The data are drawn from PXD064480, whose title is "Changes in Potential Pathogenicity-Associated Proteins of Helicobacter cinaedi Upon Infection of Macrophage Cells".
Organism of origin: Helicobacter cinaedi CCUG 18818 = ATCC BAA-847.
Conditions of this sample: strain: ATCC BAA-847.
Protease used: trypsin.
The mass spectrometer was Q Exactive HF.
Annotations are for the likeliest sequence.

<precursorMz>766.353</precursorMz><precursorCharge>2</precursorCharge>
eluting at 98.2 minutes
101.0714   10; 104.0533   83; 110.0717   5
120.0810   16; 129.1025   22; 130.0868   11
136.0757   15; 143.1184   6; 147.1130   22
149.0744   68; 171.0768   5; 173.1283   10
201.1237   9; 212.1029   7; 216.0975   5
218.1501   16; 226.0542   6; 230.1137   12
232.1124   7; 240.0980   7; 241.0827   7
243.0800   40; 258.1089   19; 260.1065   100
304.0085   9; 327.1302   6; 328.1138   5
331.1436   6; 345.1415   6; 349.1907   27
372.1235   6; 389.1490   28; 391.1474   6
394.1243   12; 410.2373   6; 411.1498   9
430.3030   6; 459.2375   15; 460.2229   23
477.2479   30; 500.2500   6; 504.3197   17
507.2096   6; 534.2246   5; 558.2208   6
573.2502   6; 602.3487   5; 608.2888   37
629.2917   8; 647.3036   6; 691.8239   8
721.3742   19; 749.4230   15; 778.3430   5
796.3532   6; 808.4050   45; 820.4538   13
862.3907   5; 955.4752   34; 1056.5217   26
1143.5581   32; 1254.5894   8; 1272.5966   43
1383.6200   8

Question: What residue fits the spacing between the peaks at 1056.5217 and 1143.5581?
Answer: Between the peaks lies a gap of 87.0364, matching serine (S), for which the residue mass is 87.0320.

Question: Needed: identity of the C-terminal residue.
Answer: Lysine (K).

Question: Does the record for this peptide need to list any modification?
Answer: No.

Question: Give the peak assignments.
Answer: 101.07 -> Imm-Q, 104.05 -> Imm-M, 120.08 -> Imm-F, 129.10 -> y1-18, 130.09 -> y1-17, 147.11 -> y1, 201.12 -> y2-17, 218.15 -> y2, 230.11 -> int QE-28, 232.11 -> a2, 240.10 -> int QE-18, 243.08 -> b2-17, 258.11 -> int QE, 260.11 -> b2, 327.13 -> int QES-18, 331.14 -> int QMA, 345.14 -> int QES, 349.19 -> y3, 372.12 -> b3-17, 389.15 -> b3, 391.15 -> int MQM, 459.24 -> y4-18, 460.22 -> y4-17, 477.25 -> y4, 608.29 -> y5, 691.82 -> y12-18^2+, 721.37 -> y6, 808.41 -> y7, 955.48 -> y8, 1056.52 -> y9, 1143.56 -> y10, 1254.59 -> y11-18, 1272.60 -> y11, 1383.62 -> y12-17

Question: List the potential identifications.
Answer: MQESTFSLMQMAK, 0.99